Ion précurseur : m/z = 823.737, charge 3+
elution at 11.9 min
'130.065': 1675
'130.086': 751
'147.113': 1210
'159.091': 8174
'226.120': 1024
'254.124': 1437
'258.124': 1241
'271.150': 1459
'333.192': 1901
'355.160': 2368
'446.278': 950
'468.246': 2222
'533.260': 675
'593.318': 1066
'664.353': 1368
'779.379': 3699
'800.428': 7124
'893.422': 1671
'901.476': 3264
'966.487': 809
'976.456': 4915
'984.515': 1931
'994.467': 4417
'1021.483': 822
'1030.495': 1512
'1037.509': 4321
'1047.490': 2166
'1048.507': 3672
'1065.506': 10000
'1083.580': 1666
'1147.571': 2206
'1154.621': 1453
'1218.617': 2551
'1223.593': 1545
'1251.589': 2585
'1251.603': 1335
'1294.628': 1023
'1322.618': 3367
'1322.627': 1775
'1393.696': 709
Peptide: NRPPGAADNTAWAVM[Oxidation]TPQELWK (prob. 0.99)
Molecular formula: C109H165N31O33S | Monoisotopic mass: 2468.1907 Da | Order not shown by the fragments: N1-R2, P3-A6, P17-E19
Peaks accounted for:
y1-NH3	130.086
y1	147.113
Imm-W	159.091
internal-PQ	226.120
b2-NH3	254.124
internal-AW	258.124
b2	271.150
y2	333.192
internal-PQE	355.160
y3	446.278
internal-PQEL	468.246
b11(2+)	533.260
b6	593.318
b7	664.353
b8	779.379
y6	800.428
b9	893.422
y7	901.476
b10-H2O	976.456
y8-CH4SO	984.515
b10	994.467
y8-H2O	1030.495
a11	1037.509
b11-H2O	1047.490
y8	1048.507
b11	1065.506
y9-CH4SO	1083.580
y9	1147.571
y10-CH4SO	1154.621
y10	1218.617
a12	1223.593
b12	1251.589
a13	1294.628
b13	1322.627

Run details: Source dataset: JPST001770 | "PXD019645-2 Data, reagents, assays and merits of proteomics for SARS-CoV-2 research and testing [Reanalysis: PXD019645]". The protease here was trypsin. Recorded on Orbitrap Fusion Lumos.